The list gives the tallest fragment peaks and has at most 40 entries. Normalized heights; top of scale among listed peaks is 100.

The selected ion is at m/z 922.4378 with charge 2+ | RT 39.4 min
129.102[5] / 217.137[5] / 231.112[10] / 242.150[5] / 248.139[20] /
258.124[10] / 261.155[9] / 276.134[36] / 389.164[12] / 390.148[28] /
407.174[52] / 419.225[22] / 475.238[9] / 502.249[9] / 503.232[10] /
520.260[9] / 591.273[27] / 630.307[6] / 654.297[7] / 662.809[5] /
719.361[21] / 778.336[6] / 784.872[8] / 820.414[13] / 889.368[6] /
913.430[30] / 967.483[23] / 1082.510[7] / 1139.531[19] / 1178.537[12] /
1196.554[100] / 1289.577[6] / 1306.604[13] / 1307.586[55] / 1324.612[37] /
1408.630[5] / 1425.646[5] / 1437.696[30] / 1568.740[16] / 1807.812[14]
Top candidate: QFMIQGGDFTKGDGTGGK, very strong, 99%
Calculated monoisotopic mass: 1842.8570 Da; Bond coverage: 12 of 17; Source protein: Peptidyl-prolyl cis-trans isomerase (SMACR_07541, A0A8S8ZZB6); Precursor neutral mass: 1842.861 Da; Order not fixed by the main ion series: Q1-F2, G12-D13, G14-T15, G16-K18
Interpreted peaks: 129.102: y1-H2O, 242.150: internal IQ, 248.139: a2, 258.124: b2-H2O, 261.155: y3, 276.134: b2, 389.164: b3-H2O, 390.148: b3-NH3, 407.174: b3, 419.225: y5, 475.238: y10-H2O++, 502.249: b4-H2O, 503.232: b4-NH3, 520.260: b4, 591.273: y7, 630.307: b5-H2O, 654.297: y14-NH3++, 662.809: y14++, 719.361: y8, 784.872: y16++, 820.414: y9, 913.430: p-H2O++, 967.483: y10, 1082.510: y11, 1139.531: y12, 1178.537: y13-H2O, 1196.554: y13, 1306.604: y14-H2O, 1307.586: y14-NH3, 1324.612: y14, 1408.630: b13-NH3, 1425.646: b13, 1437.696: y15, 1568.740: y16

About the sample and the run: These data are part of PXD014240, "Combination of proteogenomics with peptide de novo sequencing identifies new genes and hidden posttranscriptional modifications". Taxon: Sordaria macrospora. Recorded for this sample: strain: R19027 (wild type); genotype: wild type; genome: PRJNA391581; material: mycelium; time: 7 days; medium: BMM liquid medium; method: trypsin digestion, pH 8. Enzyme: trypsin.